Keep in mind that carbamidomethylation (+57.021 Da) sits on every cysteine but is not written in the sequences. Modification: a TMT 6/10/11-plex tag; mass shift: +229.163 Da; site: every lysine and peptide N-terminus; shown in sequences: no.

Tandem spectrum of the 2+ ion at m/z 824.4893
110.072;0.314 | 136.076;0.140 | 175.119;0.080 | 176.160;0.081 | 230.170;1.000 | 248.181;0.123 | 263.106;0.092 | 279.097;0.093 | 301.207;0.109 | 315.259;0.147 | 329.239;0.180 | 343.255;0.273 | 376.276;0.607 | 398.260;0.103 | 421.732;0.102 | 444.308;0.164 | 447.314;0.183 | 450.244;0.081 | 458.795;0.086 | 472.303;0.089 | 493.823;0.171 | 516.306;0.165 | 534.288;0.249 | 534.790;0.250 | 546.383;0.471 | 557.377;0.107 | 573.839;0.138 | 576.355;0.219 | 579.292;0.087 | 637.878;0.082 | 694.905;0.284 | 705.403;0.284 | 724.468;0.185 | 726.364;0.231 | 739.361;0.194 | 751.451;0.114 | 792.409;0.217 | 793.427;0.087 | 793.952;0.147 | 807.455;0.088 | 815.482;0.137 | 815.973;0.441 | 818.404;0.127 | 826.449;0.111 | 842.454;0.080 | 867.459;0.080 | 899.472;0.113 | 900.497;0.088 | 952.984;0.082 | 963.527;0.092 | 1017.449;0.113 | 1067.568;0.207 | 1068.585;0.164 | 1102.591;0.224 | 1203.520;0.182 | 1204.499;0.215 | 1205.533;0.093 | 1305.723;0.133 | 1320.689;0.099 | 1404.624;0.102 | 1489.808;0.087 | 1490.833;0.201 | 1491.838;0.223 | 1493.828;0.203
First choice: ITLQNTSDGIK (confidence 0.99)
Modifications: only the fixed ones; Molecular formula: C66[13C]8H128N16[15N]2O23; Taxon: Rattus norvegicus; Precursor neutral mass: 1646.964 Da
Fragment ions:
110.072;0.314 = none | 136.076;0.140 = none | 175.119;0.080 = none | 176.160;0.081 = none | 230.170;1.000 = intact tag | 248.181;0.123 = none | 263.106;0.092 = none | 279.097;0.093 = none | 301.207;0.109 = none | 315.259;0.147 = a1 | 329.239;0.180 = none | 343.255;0.273 = b1 | 376.276;0.607 = y1 | 398.260;0.103 = none | 421.732;0.102 = none | 444.308;0.164 = b2 | 447.314;0.183 = none | 450.244;0.081 = none | 458.795;0.086 = none | 472.303;0.089 = none | 493.823;0.171 = none | 516.306;0.165 = none | 534.288;0.249 = none | 534.790;0.250 = none | 546.383;0.471 = y3 | 557.377;0.107 = none | 573.839;0.138 = none | 576.355;0.219 = none | 579.292;0.087 = none | 637.878;0.082 = none | 694.905;0.284 = none | 705.403;0.284 = none | 724.468;0.185 = none | 726.364;0.231 = none | 739.361;0.194 = none | 751.451;0.114 = none | 792.409;0.217 = none | 793.427;0.087 = none | 793.952;0.147 = none | 807.455;0.088 = none | 815.482;0.137 = precursor-H2O(2+) | 815.973;0.441 = precursor-NH3(2+) | 818.404;0.127 = none | 826.449;0.111 = none | 842.454;0.080 = none | 867.459;0.080 = none | 899.472;0.113 = none | 900.497;0.088 = none | 952.984;0.082 = none | 963.527;0.092 = y7 | 1017.449;0.113 = none | 1067.568;0.207 = none | 1068.585;0.164 = none | 1102.591;0.224 = b8 | 1203.520;0.182 = none | 1204.499;0.215 = none | 1205.533;0.093 = none | 1305.723;0.133 = y10 | 1320.689;0.099 = none | 1404.624;0.102 = none | 1489.808;0.087 = none | 1490.833;0.201 = none | 1491.838;0.223 = none | 1493.828;0.203 = none

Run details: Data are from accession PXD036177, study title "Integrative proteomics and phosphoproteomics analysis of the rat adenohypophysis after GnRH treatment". Sample origin: Rattus norvegicus. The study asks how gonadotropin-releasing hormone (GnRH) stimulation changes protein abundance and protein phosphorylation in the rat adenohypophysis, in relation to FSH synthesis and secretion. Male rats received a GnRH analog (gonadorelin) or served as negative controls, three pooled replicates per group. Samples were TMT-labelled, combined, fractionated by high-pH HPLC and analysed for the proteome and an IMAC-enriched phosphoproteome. Protein cleavage by trypsin. Spectra from Q Exactive HF, fragmentation method HCD.